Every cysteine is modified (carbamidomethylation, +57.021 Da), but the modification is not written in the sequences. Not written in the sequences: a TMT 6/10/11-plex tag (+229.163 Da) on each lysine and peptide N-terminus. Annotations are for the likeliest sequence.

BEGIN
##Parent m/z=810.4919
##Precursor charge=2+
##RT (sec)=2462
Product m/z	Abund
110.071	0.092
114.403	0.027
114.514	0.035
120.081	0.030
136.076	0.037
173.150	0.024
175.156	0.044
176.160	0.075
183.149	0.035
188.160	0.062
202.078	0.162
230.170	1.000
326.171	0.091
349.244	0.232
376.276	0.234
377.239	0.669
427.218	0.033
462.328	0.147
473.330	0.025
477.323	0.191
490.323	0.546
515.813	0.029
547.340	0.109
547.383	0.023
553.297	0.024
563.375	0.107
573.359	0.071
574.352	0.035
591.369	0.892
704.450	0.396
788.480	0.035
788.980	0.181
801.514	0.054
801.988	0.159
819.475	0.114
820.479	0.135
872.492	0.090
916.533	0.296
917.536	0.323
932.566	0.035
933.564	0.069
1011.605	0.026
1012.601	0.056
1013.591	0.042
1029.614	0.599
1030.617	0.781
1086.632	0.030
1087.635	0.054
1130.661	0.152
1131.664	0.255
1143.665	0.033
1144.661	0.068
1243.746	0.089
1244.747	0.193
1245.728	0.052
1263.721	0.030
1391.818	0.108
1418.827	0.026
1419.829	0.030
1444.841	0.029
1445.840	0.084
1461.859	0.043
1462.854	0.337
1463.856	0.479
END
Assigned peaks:
120.081  F immonium
230.170  intact tag
326.171  internal PLD
349.244  a1
376.276  y1
377.239  b1
427.218  internal TPLD
462.328  a2
477.323  y2
490.323  b2
553.297  internal PLDIN
563.375  a3
573.359  b3-H2O
591.369  b3
704.450  y4
801.514  b5
819.475  y5
916.533  b6
917.536  b6 M+1
932.566  y6
1011.605  b7-H2O
1029.614  b7
1130.661  y8
1143.665  b8
1243.746  y9
ID: FLTPLDINTK (prob. 0.99)
PTMs: only the fixed ones; Chemical formula: C70[13C]8H128N14[15N]2O20; Precursor error: -0.5 ppm; Protein: Small ribosomal subunit protein bS18 (rpsR, A0A1Z3W0Y0); Residues: 20-29; Precursor neutral mass: 1618.969 Da; Residues the ladder does not order: none

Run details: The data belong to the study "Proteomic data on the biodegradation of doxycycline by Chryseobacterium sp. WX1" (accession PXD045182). The specimen is from Chryseobacterium sp. P567. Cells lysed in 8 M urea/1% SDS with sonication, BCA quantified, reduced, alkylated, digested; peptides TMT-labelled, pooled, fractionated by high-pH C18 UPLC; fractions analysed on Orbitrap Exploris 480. For digestion, trypsin was used. Which instrument and fragmentation? Orbitrap Exploris 480 and HCD.